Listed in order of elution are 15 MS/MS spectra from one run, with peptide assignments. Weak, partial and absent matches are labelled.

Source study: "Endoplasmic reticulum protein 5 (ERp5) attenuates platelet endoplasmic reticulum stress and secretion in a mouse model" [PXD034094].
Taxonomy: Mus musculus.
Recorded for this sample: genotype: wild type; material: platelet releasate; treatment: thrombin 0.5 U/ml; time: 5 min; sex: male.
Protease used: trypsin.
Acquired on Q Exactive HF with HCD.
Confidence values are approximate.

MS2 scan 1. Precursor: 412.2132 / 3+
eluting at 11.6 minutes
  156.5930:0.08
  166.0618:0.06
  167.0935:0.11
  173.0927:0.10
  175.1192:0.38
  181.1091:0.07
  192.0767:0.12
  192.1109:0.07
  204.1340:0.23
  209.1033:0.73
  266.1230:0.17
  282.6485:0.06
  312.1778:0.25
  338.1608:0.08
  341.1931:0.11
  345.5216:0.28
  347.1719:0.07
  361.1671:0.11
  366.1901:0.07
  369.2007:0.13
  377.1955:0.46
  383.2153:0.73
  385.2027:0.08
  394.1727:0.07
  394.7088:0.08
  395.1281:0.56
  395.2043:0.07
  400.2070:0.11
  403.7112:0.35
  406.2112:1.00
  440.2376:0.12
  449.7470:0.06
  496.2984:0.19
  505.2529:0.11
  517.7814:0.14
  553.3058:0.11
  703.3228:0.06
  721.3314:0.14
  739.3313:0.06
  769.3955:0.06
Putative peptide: unidentified
Precursor neutral mass: 1233.618 Da

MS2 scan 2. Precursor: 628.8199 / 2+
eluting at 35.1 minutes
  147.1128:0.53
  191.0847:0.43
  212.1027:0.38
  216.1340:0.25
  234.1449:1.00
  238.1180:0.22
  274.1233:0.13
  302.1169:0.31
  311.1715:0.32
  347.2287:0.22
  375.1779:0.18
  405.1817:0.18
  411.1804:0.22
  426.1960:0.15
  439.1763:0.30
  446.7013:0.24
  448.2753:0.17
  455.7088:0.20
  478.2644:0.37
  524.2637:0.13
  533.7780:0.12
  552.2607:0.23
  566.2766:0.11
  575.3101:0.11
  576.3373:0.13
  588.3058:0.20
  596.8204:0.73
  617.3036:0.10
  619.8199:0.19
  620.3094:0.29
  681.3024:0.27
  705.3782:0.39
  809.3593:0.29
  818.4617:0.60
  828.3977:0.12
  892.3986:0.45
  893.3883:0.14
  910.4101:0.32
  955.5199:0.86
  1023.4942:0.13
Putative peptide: (+26)-M(ox)QHLEQTLSK - leaning, 80%
Precursor neutral mass: 1255.625 Da
Peak labels: {"y1": 147.1128, "y2-18": 216.1340, "y2": 234.1449, "b2-64": 238.1180, "a2": 274.1233, "b2": 302.1169, "y3": 347.2287, "b3-64": 375.1779, "b6^2+": 405.1817, "a3": 411.1804, "b3": 439.1763, "b7-18^2+": 446.7013, "y4": 448.2753, "b7^2+": 455.7088, "y8^2+": 478.2644, "a4": 524.2637, "y9-17^2+": 533.7780, "b4": 552.2607, "y5": 576.3373, "precursor-64^2+": 596.8204, "b5-64": 617.3036, "precursor-18^2+": 619.8199, "precursor-17^2+": 620.3094, "b5": 681.3024, "y6": 705.3782, "b6": 809.3593, "y7": 818.4617, "b7-18": 892.3986, "b7-17": 893.3883, "b7": 910.4101, "y8": 955.5199, "b8": 1023.4942}

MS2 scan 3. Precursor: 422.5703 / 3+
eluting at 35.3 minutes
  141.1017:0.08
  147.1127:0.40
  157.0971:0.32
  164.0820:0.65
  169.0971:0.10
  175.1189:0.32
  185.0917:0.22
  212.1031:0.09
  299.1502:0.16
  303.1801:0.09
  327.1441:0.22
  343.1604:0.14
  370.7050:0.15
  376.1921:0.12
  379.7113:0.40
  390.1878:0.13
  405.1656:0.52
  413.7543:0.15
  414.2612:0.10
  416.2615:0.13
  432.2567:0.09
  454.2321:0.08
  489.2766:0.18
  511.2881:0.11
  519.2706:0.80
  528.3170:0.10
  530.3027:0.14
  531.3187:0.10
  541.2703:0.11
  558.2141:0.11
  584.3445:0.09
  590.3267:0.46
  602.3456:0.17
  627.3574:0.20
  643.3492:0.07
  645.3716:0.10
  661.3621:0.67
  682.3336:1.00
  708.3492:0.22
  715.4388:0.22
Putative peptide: unassigned
Precursor neutral mass: 1264.689 Da

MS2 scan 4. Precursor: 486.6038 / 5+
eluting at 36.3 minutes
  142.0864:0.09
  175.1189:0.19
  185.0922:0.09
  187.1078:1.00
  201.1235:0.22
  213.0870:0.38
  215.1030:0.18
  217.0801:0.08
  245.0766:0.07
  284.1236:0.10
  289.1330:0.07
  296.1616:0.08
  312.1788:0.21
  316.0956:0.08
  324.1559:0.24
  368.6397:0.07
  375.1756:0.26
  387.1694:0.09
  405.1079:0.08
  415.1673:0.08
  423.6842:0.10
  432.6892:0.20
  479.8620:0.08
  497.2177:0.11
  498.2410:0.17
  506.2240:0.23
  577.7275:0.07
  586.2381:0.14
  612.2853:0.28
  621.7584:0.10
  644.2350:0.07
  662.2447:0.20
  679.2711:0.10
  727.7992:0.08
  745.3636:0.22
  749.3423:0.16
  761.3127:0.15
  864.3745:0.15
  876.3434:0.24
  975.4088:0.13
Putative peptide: DVDEC(cam)KEVPDAC(cam)FN(deam)HNGEHR - confident, 99%
Precursor neutral mass: 2427.983 Da
Peak labels: {"y1": 175.1189, "int. PD-28": 185.0922, "a2": 187.1078, "int. PD": 213.0870, "b2": 215.1030, "int. DE-28": 217.0801, "int. DE": 245.0766, "int. PDA": 284.1236, "int. C(cam)K": 289.1330, "y2": 312.1788, "y6^2+": 375.1756, "int. DEC(cam)": 405.1079, "y7-18^2+": 423.6842, "y7^2+": 432.6892, "y8-18^2+": 497.2177, "y4": 498.2410, "y8^2+": 506.2240, "y9-17^2+": 577.7275, "y9^2+": 586.2381, "y5": 612.2853, "y10^2+": 621.7584, "y11^2+": 679.2711, "y12^2+": 727.7992, "y6": 749.3423, "y7": 864.3745, "b7": 876.3434, "b8": 975.4088}

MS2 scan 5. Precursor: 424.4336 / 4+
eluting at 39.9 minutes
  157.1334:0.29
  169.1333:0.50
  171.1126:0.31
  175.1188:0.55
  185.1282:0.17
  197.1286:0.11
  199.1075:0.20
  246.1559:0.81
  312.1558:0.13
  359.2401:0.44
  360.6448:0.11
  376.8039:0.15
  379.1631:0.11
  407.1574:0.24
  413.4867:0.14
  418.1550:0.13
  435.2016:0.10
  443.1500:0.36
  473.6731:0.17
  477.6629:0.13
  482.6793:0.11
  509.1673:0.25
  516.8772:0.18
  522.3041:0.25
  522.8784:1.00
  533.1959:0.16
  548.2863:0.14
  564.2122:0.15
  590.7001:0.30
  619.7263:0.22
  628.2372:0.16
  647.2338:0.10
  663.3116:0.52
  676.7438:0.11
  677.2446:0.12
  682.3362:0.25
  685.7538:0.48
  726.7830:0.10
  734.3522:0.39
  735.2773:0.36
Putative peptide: KPVDQYEDC(cam)YLAR + a calcium ion in place of two protons (+37.947 Da) (site open) - fairly confident, 90%
Precursor neutral mass: 1693.705 Da
Peak labels: {"int. LA-28": 157.1334, "int. PV-28": 169.1333, "y1": 175.1188, "int. LA": 185.1282, "int. PV": 197.1286, "y2": 246.1559, "int. PVD": 312.1558, "y3": 359.2401, "int. DQY": 407.1574, "y7-18^2+": 473.6731, "y7^2+": 482.6793, "y4": 522.3041, "y8^2+": 564.2122, "y9-17^2+": 619.7263, "y9^2+": 628.2372, "y10-18^2+": 676.7438, "y10-17^2+": 677.2446, "y5": 682.3362, "y10^2+": 685.7538}

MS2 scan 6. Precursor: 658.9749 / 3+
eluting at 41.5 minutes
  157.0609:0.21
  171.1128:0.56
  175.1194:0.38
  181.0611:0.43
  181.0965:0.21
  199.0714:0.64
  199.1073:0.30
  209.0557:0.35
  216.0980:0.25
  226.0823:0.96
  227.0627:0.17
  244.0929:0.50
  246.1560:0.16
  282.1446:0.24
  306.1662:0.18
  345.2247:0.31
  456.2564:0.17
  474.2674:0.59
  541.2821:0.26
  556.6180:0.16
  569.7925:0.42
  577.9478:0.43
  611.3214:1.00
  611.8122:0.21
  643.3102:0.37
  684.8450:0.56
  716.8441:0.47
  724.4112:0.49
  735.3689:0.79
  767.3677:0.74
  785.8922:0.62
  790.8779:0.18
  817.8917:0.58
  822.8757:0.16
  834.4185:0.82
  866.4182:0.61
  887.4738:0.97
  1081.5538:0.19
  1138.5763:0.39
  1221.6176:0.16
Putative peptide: ENPTTFM(ox)GH(cam)YLHEVAR - fairly confident, 90%
Precursor neutral mass: 1973.903 Da
Peak labels: {"int. VA": 171.1128, "y1": 175.1194, "int. PT-18": 181.0965, "int. PT": 199.1073, "a2": 216.0980, "b2-18": 226.0823, "b2": 244.0929, "y2": 246.1560, "y5^2+": 306.1662, "y3": 345.2247, "y4-18": 456.2564, "y4": 474.2674, "y8^2+": 541.2821, "y9^2+": 569.7925, "y14^3+": 577.9478, "y5": 611.3214, "y10^2+": 643.3102, "y11-64^2+": 684.8450, "y11^2+": 716.8441, "y6": 724.4112, "y12-64^2+": 735.3689, "y12^2+": 767.3677, "y13-64^2+": 785.8922, "y13^2+": 817.8917, "y14-64^2+": 834.4185, "y14^2+": 866.4182, "y7": 887.4738, "y8": 1081.5538, "y9": 1138.5763, "y10-64": 1221.6176}

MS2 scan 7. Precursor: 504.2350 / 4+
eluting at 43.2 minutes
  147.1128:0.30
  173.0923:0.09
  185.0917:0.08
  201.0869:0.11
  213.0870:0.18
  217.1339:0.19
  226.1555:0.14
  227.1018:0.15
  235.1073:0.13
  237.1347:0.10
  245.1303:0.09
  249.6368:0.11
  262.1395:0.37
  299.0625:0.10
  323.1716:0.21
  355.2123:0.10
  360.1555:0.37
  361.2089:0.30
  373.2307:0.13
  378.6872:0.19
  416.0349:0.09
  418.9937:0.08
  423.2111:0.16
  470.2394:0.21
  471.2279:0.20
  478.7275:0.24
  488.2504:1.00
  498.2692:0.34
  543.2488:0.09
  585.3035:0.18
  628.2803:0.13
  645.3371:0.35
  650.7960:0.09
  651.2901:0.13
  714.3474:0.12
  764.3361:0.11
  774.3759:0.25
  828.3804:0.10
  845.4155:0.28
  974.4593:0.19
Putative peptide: KPFDPENTE(-h2o)EAEFHVDK - tentative, 45%; or KPFDPENTEE(-h2o)AEFHVDK - tentative, 40%
The site of the modification is ambiguous.
Precursor neutral mass: 2012.911 Da
Peak labels, assuming the first: {"y1": 147.1128, "int. EA-28": 173.0923, "int. DP-28": 185.0917, "int. EA": 201.0869, "int. DP": 213.0870, "int. PF-28": 217.1339, "b2": 226.1555, "int. PE": 227.1018, "int. HV": 237.1347, "int. PF": 245.1303, "y4^2+": 249.6368, "y2": 262.1395, "y5^2+": 323.1716, "b3-18": 355.2123, "int. PFD": 360.1555, "y3": 361.2089, "y6-18^2+": 378.6872, "y7^2+": 423.2111, "b4-18": 470.2394, "b4-17": 471.2279, "y8-18^2+": 478.7275, "b4": 488.2504, "y4": 498.2692, "y9^2+": 543.2488, "b5": 585.3035, "y5": 645.3371, "y11^2+": 650.7960, "b6": 714.3474, "y6": 774.3759, "y7": 845.4155, "y8": 974.4593}

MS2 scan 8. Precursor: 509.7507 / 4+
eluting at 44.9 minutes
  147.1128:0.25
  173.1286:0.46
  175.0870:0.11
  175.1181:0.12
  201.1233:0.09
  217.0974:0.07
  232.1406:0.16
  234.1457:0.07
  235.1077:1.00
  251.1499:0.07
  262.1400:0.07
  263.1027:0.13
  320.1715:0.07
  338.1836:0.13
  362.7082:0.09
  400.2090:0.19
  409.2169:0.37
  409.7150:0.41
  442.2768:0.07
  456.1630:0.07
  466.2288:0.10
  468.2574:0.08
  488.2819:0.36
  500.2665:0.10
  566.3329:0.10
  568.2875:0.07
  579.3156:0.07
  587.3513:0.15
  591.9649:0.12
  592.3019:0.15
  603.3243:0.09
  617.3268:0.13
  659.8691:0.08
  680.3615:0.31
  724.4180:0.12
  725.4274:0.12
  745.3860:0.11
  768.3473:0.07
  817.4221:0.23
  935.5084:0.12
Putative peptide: DFASC(cam)HLAQAPNHVVVS(fo)R - fairly confident, 85%
Precursor neutral mass: 2034.974 Da
Peak labels: {"y1": 175.1181, "a2": 235.1077, "b2": 263.1027, "y6^2+": 362.7082, "int. ASC(cam)H": 456.1630, "y8^2+": 468.2574, "y4": 488.2819, "y15^3+": 568.2875, "y5": 587.3513, "y16^3+": 591.9649, "y16^3+ 13C": 592.3019, "y11^2+": 603.3243, "y12^2+": 659.8691, "y6": 724.4180, "y8": 935.5084}

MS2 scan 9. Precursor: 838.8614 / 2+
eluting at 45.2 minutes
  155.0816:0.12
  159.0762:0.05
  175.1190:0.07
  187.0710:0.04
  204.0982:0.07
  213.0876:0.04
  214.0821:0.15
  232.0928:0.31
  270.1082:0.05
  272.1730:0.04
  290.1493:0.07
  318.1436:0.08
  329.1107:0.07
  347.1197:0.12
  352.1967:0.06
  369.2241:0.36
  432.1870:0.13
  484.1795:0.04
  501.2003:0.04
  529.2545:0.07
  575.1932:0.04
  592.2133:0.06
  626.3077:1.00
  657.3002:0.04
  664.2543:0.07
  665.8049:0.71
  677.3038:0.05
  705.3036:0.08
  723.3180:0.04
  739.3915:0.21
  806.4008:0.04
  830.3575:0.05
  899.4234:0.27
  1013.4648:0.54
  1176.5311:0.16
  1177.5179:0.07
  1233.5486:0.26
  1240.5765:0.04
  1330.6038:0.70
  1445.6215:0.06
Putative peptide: no peptide assigned
Precursor neutral mass: 1675.708 Da

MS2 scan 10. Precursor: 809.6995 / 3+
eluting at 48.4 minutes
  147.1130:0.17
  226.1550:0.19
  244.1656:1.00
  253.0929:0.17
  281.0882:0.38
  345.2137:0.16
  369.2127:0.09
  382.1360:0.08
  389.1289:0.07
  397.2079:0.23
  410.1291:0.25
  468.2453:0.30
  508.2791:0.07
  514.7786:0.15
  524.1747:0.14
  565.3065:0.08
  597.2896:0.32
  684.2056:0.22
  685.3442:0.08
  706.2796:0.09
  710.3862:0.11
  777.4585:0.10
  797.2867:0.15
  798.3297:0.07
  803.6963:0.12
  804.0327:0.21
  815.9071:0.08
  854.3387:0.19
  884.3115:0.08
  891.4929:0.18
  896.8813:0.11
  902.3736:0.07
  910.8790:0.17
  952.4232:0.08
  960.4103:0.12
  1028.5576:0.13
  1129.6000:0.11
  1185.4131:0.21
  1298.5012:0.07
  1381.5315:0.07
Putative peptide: (fo)-DHENC(cam)ISGEDITHNGIVYTPK - fairly confident, 85%
Precursor neutral mass: 2426.077 Da
Peak labels: {"y1": 147.1130, "y2-18": 226.1550, "y2": 244.1656, "a2": 253.0929, "b2": 281.0882, "y3": 345.2137, "a3": 382.1360, "int. SGED": 389.1289, "b3": 410.1291, "y4": 508.2791, "y9^2+": 514.7786, "b4": 524.1747, "y10^2+": 565.3065, "b5": 684.2056, "y7": 777.4585, "b6": 797.2867, "precursor-18^3+": 803.6963, "precursor-17^3+": 804.0327, "y15^2+": 815.9071, "b15^2+": 854.3387, "y8": 891.4929, "b16-17^2+": 902.3736, "b16^2+": 910.8790, "b17^2+": 960.4103, "y9": 1028.5576, "y10": 1129.6000, "b10": 1185.4131, "b11": 1298.5012, "b12-18": 1381.5315}

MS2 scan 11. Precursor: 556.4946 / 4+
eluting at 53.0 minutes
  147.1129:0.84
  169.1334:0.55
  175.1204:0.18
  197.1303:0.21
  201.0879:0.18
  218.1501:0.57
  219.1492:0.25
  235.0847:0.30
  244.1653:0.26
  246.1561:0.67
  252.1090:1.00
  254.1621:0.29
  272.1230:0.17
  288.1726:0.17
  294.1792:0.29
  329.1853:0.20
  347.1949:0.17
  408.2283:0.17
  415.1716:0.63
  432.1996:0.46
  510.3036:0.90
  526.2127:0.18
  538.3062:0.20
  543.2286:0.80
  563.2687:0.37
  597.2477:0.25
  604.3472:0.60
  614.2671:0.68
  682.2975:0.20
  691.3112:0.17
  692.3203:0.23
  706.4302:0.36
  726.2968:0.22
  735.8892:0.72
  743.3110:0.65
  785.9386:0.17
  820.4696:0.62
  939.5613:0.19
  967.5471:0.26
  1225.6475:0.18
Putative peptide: NHYQAEVFSVNFAESEEAK and an aluminium ion in place of three protons (+23.958 Da), position not fixed by the fragments - fairly confident, 90%
Precursor neutral mass: 2221.949 Da
Peak labels: {"y1": 147.1129, "int. AE": 201.0879, "y2": 218.1501, "b2-17": 235.0847, "b2": 252.1090, "b4^2+": 272.1230, "y3-18": 329.1853, "y3": 347.1949, "b3": 415.1716, "b4-17": 526.2127, "b4": 543.2286, "y5": 563.2687, "b5-17": 597.2477, "b5": 614.2671, "y12-18^2+": 682.2975, "b6": 743.3110}

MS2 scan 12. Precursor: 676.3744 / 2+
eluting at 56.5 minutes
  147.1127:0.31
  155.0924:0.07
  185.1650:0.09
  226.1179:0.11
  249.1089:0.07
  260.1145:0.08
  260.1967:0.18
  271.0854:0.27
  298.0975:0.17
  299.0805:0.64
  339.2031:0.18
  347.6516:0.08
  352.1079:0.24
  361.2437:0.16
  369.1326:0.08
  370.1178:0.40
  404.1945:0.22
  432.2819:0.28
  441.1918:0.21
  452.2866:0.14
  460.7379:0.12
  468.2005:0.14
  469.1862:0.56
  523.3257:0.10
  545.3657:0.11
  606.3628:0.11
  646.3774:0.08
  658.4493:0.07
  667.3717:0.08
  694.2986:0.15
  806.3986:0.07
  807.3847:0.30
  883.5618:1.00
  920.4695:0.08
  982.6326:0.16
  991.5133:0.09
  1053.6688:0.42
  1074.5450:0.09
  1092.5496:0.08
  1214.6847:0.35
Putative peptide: unknown
Precursor neutral mass: 1350.734 Da

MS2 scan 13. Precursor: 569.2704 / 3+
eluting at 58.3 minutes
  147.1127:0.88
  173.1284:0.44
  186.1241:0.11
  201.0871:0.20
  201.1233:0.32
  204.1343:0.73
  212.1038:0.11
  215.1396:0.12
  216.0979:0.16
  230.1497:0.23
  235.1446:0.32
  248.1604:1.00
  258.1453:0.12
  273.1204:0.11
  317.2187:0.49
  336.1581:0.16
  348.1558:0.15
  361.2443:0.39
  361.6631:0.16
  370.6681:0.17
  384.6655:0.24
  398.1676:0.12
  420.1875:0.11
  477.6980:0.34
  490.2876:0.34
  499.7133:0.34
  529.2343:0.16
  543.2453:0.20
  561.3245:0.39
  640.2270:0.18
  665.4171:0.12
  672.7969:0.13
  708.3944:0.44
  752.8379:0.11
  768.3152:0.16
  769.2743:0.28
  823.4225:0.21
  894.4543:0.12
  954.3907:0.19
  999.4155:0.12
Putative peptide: unassigned
Precursor neutral mass: 1704.789 Da

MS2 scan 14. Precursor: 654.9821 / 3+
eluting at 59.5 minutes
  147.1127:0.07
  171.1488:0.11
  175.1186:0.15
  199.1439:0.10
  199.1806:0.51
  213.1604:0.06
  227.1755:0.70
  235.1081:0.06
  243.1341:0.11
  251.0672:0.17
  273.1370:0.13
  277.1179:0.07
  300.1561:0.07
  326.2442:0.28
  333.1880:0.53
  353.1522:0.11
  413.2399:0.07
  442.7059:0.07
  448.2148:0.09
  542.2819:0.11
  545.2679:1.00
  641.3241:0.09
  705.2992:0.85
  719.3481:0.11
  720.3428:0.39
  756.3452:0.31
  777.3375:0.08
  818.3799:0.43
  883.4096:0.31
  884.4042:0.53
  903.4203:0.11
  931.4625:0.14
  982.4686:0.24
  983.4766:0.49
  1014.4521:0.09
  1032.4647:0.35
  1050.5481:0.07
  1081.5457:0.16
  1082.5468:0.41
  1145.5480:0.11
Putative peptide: (fo)-NLKQEDFELLC(cam)PDGTR - fairly confident, 85%
Precursor neutral mass: 1961.924 Da
Peak labels: {"y1": 175.1186, "int. LL-28": 199.1806, "int. LL": 227.1755, "int. EL": 243.1341, "y5^2+": 273.1370, "int. FE": 277.1179, "y3": 333.1880, "y6^2+": 353.1522, "y4": 448.2148, "y5": 545.2679, "b5": 641.3241, "y6": 705.2992, "b6": 756.3452, "y7": 818.3799, "b7": 903.4203, "y8": 931.4625, "b8-18": 1014.4521, "b8": 1032.4647, "b9": 1145.5480}

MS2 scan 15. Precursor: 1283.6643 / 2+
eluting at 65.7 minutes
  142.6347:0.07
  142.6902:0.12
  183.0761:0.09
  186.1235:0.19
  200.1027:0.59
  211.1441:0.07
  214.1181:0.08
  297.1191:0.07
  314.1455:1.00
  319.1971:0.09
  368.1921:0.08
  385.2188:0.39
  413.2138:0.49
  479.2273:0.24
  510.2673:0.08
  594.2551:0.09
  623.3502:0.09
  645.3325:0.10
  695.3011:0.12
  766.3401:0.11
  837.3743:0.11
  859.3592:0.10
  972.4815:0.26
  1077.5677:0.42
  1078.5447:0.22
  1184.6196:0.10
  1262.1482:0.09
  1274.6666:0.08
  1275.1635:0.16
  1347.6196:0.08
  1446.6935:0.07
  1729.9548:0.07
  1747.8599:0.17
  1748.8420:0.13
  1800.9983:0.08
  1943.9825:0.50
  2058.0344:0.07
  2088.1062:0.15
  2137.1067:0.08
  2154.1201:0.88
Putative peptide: AQNVPLPVSTLVEFVIAATDC(cam)TAK with a sodium ion in place of a proton (+21.982 Da); the site is not settled - fairly confident, 90%
Precursor neutral mass: 2565.314 Da
Peak labels: {"b2-17": 183.0761, "int. NV-28": 186.1235, "b2": 200.1027, "int. PL": 211.1441, "int. NV": 214.1181, "b3-17": 297.1191, "b3": 314.1455, "y3": 319.1971, "a4": 385.2188, "b4": 413.2138, "y4": 479.2273, "b5": 510.2673, "y5": 594.2551, "b6": 623.3502, "y6": 695.3011, "y7": 766.3401, "y8": 837.3743, "y18^2+": 972.4815, "y20^2+": 1077.5677, "precursor-18^2+": 1274.6666, "precursor-17^2+": 1275.1635, "y12": 1347.6196, "y13": 1446.6935, "b16": 1729.9548, "y16": 1747.8599, "b17": 1800.9983, "y18": 1943.9825, "b20": 2088.1062, "y20-17": 2137.1067, "y20": 2154.1201}